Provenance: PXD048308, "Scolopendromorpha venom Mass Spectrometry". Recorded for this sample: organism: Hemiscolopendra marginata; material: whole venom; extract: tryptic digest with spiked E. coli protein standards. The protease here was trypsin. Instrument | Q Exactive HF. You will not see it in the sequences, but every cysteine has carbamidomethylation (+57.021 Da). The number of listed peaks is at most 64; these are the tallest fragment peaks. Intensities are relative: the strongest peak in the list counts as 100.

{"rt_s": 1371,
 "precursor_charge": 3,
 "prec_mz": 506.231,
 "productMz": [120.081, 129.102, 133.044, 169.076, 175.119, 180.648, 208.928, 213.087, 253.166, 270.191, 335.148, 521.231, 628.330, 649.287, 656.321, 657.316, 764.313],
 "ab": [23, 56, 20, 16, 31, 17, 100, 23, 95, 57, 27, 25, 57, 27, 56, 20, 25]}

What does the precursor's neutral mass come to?
1515.671 Da, from (m/z − 1.00728) × 3.

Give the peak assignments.
m/z 175.119: y1
m/z 335.148: y2
m/z 521.231: y3
m/z 649.287: y4
m/z 764.313: y5
m/z 270.191: b2
m/z 656.321: b5
m/z 253.166: b2-NH3
m/z 213.087: internal PD
m/z 133.044: imm. C(cam)

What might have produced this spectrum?
LRPCEPDQWCR
Conf.: 99%